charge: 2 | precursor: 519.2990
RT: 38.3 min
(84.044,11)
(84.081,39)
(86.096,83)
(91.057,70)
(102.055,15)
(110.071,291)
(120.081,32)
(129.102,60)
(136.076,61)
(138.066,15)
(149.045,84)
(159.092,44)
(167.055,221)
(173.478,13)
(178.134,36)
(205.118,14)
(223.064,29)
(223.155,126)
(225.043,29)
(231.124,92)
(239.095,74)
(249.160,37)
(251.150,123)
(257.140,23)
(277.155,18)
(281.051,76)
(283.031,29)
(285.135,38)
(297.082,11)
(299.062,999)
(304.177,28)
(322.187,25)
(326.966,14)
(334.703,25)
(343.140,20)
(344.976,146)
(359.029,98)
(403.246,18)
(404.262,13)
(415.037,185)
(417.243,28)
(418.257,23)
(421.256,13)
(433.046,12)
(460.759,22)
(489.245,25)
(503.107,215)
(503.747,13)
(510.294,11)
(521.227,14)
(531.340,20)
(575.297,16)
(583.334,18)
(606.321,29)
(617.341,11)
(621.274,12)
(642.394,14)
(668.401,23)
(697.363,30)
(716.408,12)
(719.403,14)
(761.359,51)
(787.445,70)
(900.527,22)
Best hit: HLAVKHFSV (prob. 99%)
Modifications: none
Calculated mass: 1036.5818 Da
Intensity explained: 26%
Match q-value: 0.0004
Order taken from the database: H6-F7
Assigned peaks: 84.08 = immonium K-17, 86.10 = immonium L/I, 110.07 = immonium H, 120.08 = immonium F, 205.12 = y2, 223.16 = a2, 251.15 = b2, 304.18 = b3-18, 322.19 = b3, 334.70 = b6-18^2+, 403.25 = b4-18, 417.24 = b7^2+, 421.26 = b4, 460.76 = b8^2+, 489.25 = y4, 510.29 = p-18^2+, 531.34 = b5-18, 617.34 = y5, 668.40 = b6-18, 716.41 = y6, 787.45 = y7, 900.53 = y8

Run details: The biological material was derived from Homo sapiens. The peptides were measured without protease digestion. Spectra were acquired by HCD fragmentation; the instrument was Orbitrap Fusion.